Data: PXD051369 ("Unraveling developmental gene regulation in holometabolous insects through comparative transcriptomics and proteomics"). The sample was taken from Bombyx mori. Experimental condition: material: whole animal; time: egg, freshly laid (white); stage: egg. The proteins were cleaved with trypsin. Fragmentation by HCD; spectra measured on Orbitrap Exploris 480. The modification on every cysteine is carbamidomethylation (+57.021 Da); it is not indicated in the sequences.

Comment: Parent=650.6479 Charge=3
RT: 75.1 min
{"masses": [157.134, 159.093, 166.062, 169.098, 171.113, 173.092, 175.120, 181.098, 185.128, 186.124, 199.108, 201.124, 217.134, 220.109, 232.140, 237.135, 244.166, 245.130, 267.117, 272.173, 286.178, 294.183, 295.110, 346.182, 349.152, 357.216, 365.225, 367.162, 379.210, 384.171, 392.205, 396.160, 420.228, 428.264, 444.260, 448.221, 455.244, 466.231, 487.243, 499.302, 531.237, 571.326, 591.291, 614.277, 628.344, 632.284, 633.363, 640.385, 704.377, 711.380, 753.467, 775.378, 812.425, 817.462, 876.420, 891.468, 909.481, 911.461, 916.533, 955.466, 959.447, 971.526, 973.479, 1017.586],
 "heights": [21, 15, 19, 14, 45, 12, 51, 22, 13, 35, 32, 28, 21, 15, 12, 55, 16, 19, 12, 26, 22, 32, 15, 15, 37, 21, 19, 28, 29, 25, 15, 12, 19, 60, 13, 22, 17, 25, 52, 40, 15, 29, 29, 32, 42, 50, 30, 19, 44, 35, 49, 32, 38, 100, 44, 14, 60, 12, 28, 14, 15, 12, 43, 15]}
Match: VHM[Oxidation]FTPFTPTM[Oxidation]EAPGVR
Certainty: secure, 99%
Alternative assignments: -
Calculated mass: 1948.9175 Da
Error: +2.2 ppm
Matched intensity: 38%
Fragment annotation: 909.481 = y9-64; 428.264 = y4; 237.135 = b2; 487.243 = y9(2+); 175.120 = y1; 632.284 = b5; 973.479 = y9; 628.344 = y6; 499.302 = y5; 812.425 = y8-64; 711.380 = y7-64; 614.277 = b5-18; 775.378 = y7; 384.171 = b3; 455.244 = y9-64(2+); 959.447 = b8-18; 531.237 = b4; 955.466 = y9-18; 396.160 = int M[Oxidation]FT